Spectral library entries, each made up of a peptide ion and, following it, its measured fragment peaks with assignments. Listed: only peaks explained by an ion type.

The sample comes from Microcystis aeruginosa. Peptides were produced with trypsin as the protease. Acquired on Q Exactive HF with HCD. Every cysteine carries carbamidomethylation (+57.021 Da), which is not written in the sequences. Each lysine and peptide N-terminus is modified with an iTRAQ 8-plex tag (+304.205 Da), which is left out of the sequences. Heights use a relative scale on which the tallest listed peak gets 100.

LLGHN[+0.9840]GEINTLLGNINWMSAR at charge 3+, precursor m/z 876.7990
102.055	18	immonium E
110.072	42	immonium H
158.092	11	y1-NH3
159.092	10	immonium W
175.119	36	y1
216.098	11	NT internal
228.134	14	IN internal
285.155	10	LGN internal
302.097	11	N[+0.9840]GE internal
333.188	12	y3
363.231	19	b4++
418.292	58	b1
420.744	15	b5++
449.257	16	b6++
464.227	12	y4
504.771	22	b7-H2O++
513.778	100	b7++
531.376	30	b2
570.319	32	b8++
588.398	30	b3
627.341	59	b9++
650.304	11	y5
668.859	73	b10-H2O++
677.864	24	b10++
697.460	12	a4
725.460	26	b4
764.350	31	y6
840.482	13	b5
991.473	11	y8
1026.543	16	b7
1048.497	70	y9
1161.584	44	y10
Probability correct: 0.99

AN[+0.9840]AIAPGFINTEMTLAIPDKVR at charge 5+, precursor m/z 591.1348
102.055	16	immonium E
104.053	17	immonium M
127.087	6	PG-CO internal
155.081	37	PG internal
157.133	17	AI-CO internal
175.120	19	y1
185.128	10	AI internal
187.144	13	TL-CO internal
198.087	6	NT-H2O internal
215.139	14	TL internal
216.098	10	NT internal
286.176	15	TLA internal
302.150	32	PGF internal
353.745	19	y3++
376.245	31	b1
415.234	10	PGFI internal
417.214	9	MTLA internal
459.785	61	y5++
491.273	53	b2
516.328	20	y6++
529.276	6	PGFIN internal
534.320	7	a3
551.845	28	y7++
562.310	100	b3
608.388	15	y8++
658.912	12	y9++
675.393	40	b4
706.484	10	y3
724.433	9	y10++
746.432	29	b5
918.563	67	y5
1031.640	9	y6
1102.685	10	y7
Probability correct: 0.99